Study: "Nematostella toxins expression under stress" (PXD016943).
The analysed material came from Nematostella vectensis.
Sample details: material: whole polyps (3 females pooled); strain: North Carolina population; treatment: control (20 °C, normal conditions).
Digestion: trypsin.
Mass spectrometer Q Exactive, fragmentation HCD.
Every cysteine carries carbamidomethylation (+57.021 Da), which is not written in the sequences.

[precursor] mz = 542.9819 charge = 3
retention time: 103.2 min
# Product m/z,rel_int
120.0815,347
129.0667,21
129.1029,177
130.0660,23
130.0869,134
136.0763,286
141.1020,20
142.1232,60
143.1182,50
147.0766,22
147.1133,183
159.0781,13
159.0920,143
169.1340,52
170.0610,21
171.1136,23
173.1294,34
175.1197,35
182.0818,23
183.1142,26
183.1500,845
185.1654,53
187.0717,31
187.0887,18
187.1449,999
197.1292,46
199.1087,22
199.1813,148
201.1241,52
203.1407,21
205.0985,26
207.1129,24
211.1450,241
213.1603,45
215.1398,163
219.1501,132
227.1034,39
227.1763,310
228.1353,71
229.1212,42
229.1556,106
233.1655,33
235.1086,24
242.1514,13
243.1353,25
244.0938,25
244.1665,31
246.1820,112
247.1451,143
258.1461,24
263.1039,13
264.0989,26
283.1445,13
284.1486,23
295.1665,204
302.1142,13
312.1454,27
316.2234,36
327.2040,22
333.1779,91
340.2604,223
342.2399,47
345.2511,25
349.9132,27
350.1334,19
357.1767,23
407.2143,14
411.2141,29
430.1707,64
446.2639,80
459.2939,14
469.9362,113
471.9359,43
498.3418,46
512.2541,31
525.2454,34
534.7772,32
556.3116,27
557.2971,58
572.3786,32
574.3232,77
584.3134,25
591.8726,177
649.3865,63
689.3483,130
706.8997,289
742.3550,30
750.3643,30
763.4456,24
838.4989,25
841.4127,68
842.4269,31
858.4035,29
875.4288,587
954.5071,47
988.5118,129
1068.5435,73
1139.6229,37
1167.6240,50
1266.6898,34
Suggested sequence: TIDDLRNQVLNVVK
Chance of being right: 99%
Next best: none found
Modified residues: none
Elemental formula: C70H123N21O23
From protein: Acyl carrier protein (NEMVEDRAFT_v1g236403, A7RJH5)
Residues: 69-82
Protein's organism: Nematostella vectensis
Observed mass: 1625.924 Da
Stretches of unproven order: L5-V9
Ion assignments: 129.1029 -> y1-H2O, 130.0869 -> y1-NH3, 147.1133 -> y1, 173.1294 -> y3(2+), 187.1449 -> a2, 197.1292 -> b2-H2O, 215.1398 -> b2, 229.1556 -> y2-NH3, 246.1820 -> y2, 327.2040 -> int VLN, 345.2511 -> y3, 459.2939 -> y4, 572.3786 -> y5, 591.8726 -> y10(2+), 649.3865 -> y11(2+), 706.8997 -> y12(2+), 763.4456 -> y13(2+)